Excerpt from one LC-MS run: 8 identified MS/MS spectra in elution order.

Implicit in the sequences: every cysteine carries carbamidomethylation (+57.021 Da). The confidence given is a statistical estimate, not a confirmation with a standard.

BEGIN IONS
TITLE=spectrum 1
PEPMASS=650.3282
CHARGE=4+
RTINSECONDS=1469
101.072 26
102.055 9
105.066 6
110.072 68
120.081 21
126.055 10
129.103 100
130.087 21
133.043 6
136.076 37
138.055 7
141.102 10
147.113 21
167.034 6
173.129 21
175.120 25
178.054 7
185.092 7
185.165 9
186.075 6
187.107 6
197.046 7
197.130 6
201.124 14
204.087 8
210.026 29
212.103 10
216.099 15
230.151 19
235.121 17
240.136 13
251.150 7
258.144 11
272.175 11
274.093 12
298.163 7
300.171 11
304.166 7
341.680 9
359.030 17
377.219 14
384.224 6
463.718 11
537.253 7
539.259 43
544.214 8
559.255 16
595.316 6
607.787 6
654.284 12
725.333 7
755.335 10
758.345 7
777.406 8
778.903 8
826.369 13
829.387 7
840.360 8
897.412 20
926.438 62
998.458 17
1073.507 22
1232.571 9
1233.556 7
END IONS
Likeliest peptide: KESIHSIQGSIVSPHTAATN[Deamidated]GGYSR - fairly high
PTMs: deamidation on N20 | Calculated monoisotopic mass: 2597.2834 Da | Bonds covered: 11 of 24 | Species: Homo sapiens | Precursor neutral mass: 2597.284 Da | Order taken from the database: K1-E2, S3-H5, I7-S13, P14-H15, G21-S24
Assigned peaks: 110.072 -> imm H, 539.259 -> y5, 136.076 -> imm Y, 101.072 -> imm Q, 175.120 -> y1, 897.412 -> y9, 230.151 -> a2, 998.458 -> y10, 559.255 -> y11-H2O++, 240.136 -> b2-H2O, 826.369 -> y8, 654.284 -> y6, 258.144 -> b2, 755.335 -> y7, 341.680 -> b6++, 102.055 -> imm E, 1232.571 -> y12, 298.163 -> b5++, 595.316 -> b5, 607.787 -> y12-H2O++

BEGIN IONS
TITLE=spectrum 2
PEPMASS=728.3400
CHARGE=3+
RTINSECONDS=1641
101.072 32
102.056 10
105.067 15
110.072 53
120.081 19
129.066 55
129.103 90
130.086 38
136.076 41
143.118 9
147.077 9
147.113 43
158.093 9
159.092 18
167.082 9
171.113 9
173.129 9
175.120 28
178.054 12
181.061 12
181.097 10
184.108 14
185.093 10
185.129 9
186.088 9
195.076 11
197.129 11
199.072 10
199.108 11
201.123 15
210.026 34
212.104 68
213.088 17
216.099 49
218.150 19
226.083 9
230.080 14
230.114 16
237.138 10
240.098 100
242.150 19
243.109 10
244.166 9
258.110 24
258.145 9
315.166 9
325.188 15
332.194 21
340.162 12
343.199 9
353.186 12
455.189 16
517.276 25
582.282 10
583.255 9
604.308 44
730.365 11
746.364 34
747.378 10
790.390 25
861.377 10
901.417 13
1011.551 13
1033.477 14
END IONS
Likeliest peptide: [Acetyl]-SQIQTPNPNQDQWSGQNAK - fairly high
PTMs: acetylation on the N-terminus | Calculated monoisotopic mass: 2182.0039 Da | Bonds covered: 8 of 18 | Species: Homo sapiens | Precursor neutral mass: 2181.998 Da | Order taken from the database: S1-Q2, I3-Q10, D11-Q12, G15-Q16
Assigned peaks: 240.098 -> b2-H2O, 129.103 -> y1-H2O, 604.308 -> y6, 147.113 -> y1, 130.086 -> y1-NH3, 101.072 -> imm Q, 790.390 -> y7, 517.276 -> y5, 258.110 -> b2, 332.194 -> y3, 218.150 -> y2, 159.092 -> imm W, 455.189 -> int PNQD, 230.114 -> a2, 201.123 -> y2-NH3, 1033.477 -> y9, 901.417 -> y8-NH3, 340.162 -> int PNQ, 353.186 -> b3-H2O, 102.056 -> a1, 315.166 -> y3-NH3, 343.199 -> a3

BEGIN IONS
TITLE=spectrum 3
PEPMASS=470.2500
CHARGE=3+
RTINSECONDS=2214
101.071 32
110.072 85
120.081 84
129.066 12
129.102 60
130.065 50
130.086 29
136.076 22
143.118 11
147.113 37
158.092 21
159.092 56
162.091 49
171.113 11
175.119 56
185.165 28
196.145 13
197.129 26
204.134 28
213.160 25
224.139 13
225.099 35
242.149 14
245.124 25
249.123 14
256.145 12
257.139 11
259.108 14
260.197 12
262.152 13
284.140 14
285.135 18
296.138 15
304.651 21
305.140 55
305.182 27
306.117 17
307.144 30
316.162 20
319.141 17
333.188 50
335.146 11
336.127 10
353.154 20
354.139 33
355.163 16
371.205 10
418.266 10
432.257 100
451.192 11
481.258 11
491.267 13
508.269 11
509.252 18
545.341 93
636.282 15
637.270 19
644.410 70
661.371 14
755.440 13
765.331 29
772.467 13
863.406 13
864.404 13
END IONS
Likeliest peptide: HSQ[Deamidated]PWQVLVASR - high
PTMs: deamidation on Q3 | Calculated monoisotopic mass: 1407.7259 Da | Bonds covered: 10 of 11 | Species: Homo sapiens | Precursor neutral mass: 1407.728 Da | Order taken from the database: H1-S2
Assigned peaks: 432.257 -> y4, 545.341 -> y5, 110.072 -> imm H, 644.410 -> y6, 175.119 -> y1, 159.092 -> imm W, 333.188 -> y3, 225.099 -> b2, 354.139 -> b3, 101.071 -> imm Q, 765.331 -> b6, 185.165 -> int VL-CO, 213.160 -> int VL, 245.124 -> y2-NH3, 158.092 -> y1-NH3, 316.162 -> y3-NH3, 637.270 -> b5, 319.141 -> b5++, 284.140 -> int PW, 755.440 -> y7-NH3, 864.404 -> b7, 262.152 -> y2, 772.467 -> y7, 256.145 -> int PW-CO, 171.113 -> int VA, 143.118 -> int VA-CO, 451.192 -> b4, 336.127 -> b3-H2O

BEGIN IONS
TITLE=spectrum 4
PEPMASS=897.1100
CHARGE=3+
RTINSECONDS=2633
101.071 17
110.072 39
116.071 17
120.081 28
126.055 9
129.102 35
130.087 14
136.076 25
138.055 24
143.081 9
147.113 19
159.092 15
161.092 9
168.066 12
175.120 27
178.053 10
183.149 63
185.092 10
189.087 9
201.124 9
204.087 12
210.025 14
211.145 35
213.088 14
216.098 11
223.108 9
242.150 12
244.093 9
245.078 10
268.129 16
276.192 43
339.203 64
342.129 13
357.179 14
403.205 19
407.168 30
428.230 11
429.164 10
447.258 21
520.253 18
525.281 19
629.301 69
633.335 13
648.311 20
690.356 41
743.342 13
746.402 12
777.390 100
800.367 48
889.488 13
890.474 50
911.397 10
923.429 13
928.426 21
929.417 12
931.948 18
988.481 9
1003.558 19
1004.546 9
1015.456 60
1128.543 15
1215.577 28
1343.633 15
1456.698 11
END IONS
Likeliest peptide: STPIQWLPGHDLQSLSQGNPENNR with an M+1 precursor - fairly high
PTMs: none | Calculated monoisotopic mass: 2687.3052 Da | Bonds covered: 13 of 23 | Species: Homo sapiens | Precursor neutral mass: 2688.308 Da (M+1 peak) | Order taken from the database: S1-T2, P3-W6, P8-L12, P20-E21
Assigned peaks: 629.301 -> y5, 339.203 -> int PIQ, 1015.456 -> y9, 800.367 -> y7, 110.072 -> imm H, 407.168 -> int PGHD, 1215.577 -> y11, 175.120 -> y1, 928.426 -> y8, 648.311 -> int PGHDLQ, 403.205 -> y3, 525.281 -> int PIQW, 931.948 -> y17++, 520.253 -> int PGHDL, 101.071 -> imm Q, 268.129 -> b3-H2O, 1343.633 -> y12, 1128.543 -> y10, 159.092 -> imm W, 357.179 -> int DLQ, 923.429 -> y17-NH3++, 743.342 -> y6, 428.230 -> int IQW, 911.397 -> y8-NH3, 161.092 -> a2, 189.087 -> b2, 988.481 -> y18++

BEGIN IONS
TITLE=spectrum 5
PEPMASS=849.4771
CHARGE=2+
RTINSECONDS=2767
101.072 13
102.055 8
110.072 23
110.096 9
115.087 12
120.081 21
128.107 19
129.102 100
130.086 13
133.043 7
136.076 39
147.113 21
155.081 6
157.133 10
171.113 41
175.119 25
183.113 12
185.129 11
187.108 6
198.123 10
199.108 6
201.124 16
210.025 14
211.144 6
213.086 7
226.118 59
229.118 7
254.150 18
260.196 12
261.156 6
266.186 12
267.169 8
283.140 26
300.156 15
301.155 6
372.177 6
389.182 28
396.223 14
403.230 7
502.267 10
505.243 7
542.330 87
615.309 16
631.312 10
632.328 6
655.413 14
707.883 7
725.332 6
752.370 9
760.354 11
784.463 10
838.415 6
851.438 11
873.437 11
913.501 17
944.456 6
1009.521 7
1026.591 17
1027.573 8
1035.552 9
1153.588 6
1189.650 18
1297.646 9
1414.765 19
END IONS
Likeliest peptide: [Acetyl]-LKPQYLEELPGQLK - high
PTMs: acetylation on the N-terminus | Calculated monoisotopic mass: 1696.9400 Da | Bonds covered: 9 of 13 | Species: Homo sapiens | Precursor neutral mass: 1696.940 Da | Order taken from the database: L1-K2, P3-Q4, P10-Q12
Assigned peaks: 129.102 -> y1-H2O, 542.330 -> y5, 136.076 -> imm Y, 389.182 -> int PQY, 283.140 -> int PGQ, 147.113 -> y1, 1414.765 -> y12, 128.107 -> a1, 1189.650 -> y10, 913.501 -> y8, 1026.591 -> y9, 655.413 -> y6, 396.223 -> int LPGQ, 130.086 -> y1-NH3, 101.072 -> imm Q, 266.186 -> b2-H2O, 260.196 -> y2, 760.354 -> int PQYLEE, 631.312 -> int PQYLE, 784.463 -> y7, 502.267 -> int PQYL, 267.169 -> b2-NH3, 102.055 -> imm E, 707.883 -> y12++, 372.177 -> int LEE

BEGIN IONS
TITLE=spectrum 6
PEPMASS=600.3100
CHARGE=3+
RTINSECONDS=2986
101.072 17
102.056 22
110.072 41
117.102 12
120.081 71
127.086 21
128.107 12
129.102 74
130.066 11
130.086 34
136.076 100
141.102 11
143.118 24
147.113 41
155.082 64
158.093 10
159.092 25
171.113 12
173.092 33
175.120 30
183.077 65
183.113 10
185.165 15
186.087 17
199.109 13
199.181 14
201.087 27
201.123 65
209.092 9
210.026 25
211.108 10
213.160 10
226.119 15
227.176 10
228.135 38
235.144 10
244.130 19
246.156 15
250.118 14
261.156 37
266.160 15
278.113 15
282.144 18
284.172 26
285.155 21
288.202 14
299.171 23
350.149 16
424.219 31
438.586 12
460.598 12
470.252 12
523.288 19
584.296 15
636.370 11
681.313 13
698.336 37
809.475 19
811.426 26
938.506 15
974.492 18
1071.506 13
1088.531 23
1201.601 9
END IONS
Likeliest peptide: [Acetyl]-SAVQGLLNYINNWHK - fairly high
PTMs: acetylation on the N-terminus | Calculated monoisotopic mass: 1797.9162 Da | Bonds covered: 10 of 14 | Species: Homo sapiens | Precursor neutral mass: 1797.908 Da | Order taken from the database: S1-A2, V3-L6
Assigned peaks: 136.076 -> imm Y, 129.102 -> y1-H2O, 183.077 -> b2-H2O, 147.113 -> y1, 110.072 -> imm H, 698.336 -> y5, 130.086 -> y1-NH3, 173.092 -> a2, 201.087 -> b2, 284.172 -> y2, 811.426 -> y6, 159.092 -> imm W, 1088.531 -> y8, 299.171 -> int AVQ, 102.056 -> a1, 285.155 -> int VQG, 282.144 -> b3-H2O, 974.492 -> y7, 101.072 -> imm Q, 584.296 -> y4, 266.160 -> y2-H2O, 681.313 -> y5-NH3, 1071.506 -> y8-NH3, 470.252 -> y3, 1201.601 -> y9

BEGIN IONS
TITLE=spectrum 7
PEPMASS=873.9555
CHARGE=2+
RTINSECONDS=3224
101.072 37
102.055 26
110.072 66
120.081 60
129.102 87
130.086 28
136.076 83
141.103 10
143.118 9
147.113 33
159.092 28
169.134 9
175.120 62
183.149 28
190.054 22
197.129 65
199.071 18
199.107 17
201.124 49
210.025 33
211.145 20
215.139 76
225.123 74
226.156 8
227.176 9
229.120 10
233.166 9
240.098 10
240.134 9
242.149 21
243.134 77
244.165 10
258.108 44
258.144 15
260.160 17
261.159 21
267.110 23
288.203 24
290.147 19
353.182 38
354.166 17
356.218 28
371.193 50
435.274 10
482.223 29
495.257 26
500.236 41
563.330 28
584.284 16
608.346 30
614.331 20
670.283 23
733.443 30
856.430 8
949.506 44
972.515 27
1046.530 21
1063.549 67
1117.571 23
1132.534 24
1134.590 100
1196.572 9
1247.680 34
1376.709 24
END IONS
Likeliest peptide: [Acetyl]-SLQELANSEAVQFLR - high
PTMs: acetylation on the N-terminus | Calculated monoisotopic mass: 1745.8948 Da | Bonds covered: 11 of 14 | Species: Homo sapiens | Precursor neutral mass: 1745.896 Da | Order taken from the database: S1-L2, S8-E9, A10-V11
Assigned peaks: 1134.590 -> y10, 243.134 -> b2, 215.139 -> a2, 225.123 -> b2-H2O, 1063.549 -> y9, 175.120 -> y1, 120.081 -> imm F, 371.193 -> b3, 949.506 -> y8, 258.108 -> int QE, 500.236 -> b4, 353.182 -> b3-H2O, 101.072 -> imm Q, 1247.680 -> y11, 733.443 -> y6, 482.223 -> b4-H2O, 563.330 -> y4, 102.055 -> a1, 1376.709 -> y12, 288.203 -> y2, 1117.571 -> y10-NH3, 242.149 -> int LQ, 1046.530 -> y9-NH3, 261.159 -> int FL, 354.166 -> b3-NH3, 240.098 -> int QE-H2O, 435.274 -> y3, 233.166 -> int FL-CO

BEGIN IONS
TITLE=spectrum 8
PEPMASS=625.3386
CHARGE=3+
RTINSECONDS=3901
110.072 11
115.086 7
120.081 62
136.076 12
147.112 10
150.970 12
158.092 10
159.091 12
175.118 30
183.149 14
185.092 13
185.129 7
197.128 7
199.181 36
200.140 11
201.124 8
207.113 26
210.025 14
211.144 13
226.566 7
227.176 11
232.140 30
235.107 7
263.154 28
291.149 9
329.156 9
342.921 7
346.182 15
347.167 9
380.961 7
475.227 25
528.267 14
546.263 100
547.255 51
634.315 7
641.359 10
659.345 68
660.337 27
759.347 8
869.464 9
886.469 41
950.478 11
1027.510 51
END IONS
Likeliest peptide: FSPLTTN[Deamidated]LINLLAENGR - high
PTMs: deamidation on N7 | Calculated monoisotopic mass: 1872.9945 Da | Bonds covered: 8 of 16 | Species: Homo sapiens | Precursor neutral mass: 1872.994 Da | Order taken from the database: F1-S2, P3-I9, N10-L11
Assigned peaks: 546.263 -> y5, 659.345 -> y6, 120.081 -> imm F, 886.469 -> y8, 199.181 -> int LI-CO, 175.118 -> y1, 232.140 -> y2, 207.113 -> a2, 475.227 -> y4, 346.182 -> y3, 183.149 -> int PL-CO, 528.267 -> int PLTTN[Deamidated], 211.144 -> int PL, 185.092 -> int SP, 227.176 -> int LI, 158.092 -> y1-NH3, 329.156 -> y3-NH3, 235.107 -> b2, 185.129 -> int LA

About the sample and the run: The biological material was derived from Homo sapiens. Conditions of this sample: material: ejaculated spermatozoa. The digestion used trypsin. Peptide fragmentation: HCD.